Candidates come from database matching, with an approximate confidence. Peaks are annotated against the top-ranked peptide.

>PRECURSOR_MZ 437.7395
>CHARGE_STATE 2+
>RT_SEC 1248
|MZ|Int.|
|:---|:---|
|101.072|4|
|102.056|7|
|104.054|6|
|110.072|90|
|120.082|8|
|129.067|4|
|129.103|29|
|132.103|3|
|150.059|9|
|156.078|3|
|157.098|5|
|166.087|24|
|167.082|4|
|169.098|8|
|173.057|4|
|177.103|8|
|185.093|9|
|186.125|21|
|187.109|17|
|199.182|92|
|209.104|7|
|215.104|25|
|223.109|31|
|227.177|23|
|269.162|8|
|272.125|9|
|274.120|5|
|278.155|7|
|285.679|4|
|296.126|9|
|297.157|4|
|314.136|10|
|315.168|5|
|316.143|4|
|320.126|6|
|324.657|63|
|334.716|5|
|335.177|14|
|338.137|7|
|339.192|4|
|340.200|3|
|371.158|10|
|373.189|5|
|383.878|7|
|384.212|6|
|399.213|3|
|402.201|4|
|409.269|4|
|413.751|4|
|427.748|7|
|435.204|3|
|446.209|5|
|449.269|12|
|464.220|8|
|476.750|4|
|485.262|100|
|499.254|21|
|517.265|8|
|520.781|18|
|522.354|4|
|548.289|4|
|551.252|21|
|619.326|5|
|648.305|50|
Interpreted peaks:
mz,ion
102.06,E immonium
104.05,M immonium
150.06,y1
199.18,a2
227.18,b2
278.16,y2
296.13,internal PSE-H2O
297.16,internal EGK-H2O
314.14,internal PSE
315.17,internal EGK
316.14,y6-NH3(2+)
324.66,y6(2+)
335.18,y3
371.16,internal PSEG
402.20,internal SEGK
446.21,y4-H2O
464.22,y4
499.25,internal PSEGK
551.25,y5
648.31,y6
Proposed sequence: ILPSEGKM
Confidence in the match: confident, 99%
Modified residues: none | Chemical formula: C38H67N9O12S | Protein: Plasma serine protease inhibitor (SERPINA5, P05154) | Residues: 268-275 | Protein's organism: Homo sapiens | Peptide ends: one end was not made by the enzyme

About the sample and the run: In terms of species, the sample is from Homo sapiens. Conditions of this sample: method: Orbitrap Fusion Lumos, chymotrypsin digest, EThcD. For digestion, chymotrypsin was used. Fragmentation by HCD.